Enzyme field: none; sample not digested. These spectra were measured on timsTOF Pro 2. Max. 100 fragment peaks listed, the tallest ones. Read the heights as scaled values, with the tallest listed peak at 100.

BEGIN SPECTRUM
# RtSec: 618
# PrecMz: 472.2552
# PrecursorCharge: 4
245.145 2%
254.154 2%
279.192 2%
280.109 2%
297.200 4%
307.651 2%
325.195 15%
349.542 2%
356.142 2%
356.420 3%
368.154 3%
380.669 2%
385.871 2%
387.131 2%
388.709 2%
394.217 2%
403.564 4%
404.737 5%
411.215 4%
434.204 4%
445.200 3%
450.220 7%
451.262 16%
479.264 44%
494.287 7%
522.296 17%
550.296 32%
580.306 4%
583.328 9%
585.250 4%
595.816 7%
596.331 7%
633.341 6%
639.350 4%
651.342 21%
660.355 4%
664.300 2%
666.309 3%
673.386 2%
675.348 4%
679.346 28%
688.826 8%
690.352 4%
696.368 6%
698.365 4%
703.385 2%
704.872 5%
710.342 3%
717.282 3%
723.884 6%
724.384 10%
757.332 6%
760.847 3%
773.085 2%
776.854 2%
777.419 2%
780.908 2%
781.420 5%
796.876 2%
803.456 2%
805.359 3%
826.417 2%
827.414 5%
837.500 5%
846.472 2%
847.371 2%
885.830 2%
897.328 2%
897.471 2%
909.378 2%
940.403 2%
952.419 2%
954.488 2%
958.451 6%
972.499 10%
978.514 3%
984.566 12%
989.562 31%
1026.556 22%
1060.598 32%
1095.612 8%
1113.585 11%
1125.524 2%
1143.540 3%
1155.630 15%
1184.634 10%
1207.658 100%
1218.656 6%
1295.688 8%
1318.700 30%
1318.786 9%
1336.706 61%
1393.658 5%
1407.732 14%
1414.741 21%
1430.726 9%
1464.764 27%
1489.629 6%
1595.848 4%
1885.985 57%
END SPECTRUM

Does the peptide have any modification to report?
No reportable modification.

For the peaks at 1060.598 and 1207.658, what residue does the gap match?
The match is phenylalanine (F): gap 147.060, residue mass 147.068.

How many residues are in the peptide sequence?
Length: 16 residues.

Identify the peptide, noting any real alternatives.
RPAPGAEFAPNKRRRY
Reliability: 99%

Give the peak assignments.
254.154 is b2+; 297.200 is a3+; 325.195 is b3+; 445.200 is int EFAP; 479.264 is b5+; 494.287 is y3+; 522.296 is y8-NH3++; 550.296 is b6+; 595.816 is y9-NH3++; 633.341 is y4-NH3+; 651.342 is a7+; 660.355 is y10-NH3++; 679.346 is b7+; 723.884 is y12-H2O++; 724.384 is y12-NH3++; 781.420 is y13++; 826.417 is b8+; 897.471 is b9+; 989.562 is y7+; 1060.598 is y8+; 1207.658 is y9+; 1218.656 is b12-H2O+; 1318.700 is y10-H2O+; 1336.706 is y10+; 1407.732 is y11+; 1464.764 is y12+; 1885.985 is precursor+

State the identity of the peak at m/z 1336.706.
The peak at m/z 1336.706 is the ion y10+, which here means the last 10 residues (EFAPNKRRRY), charge 1+.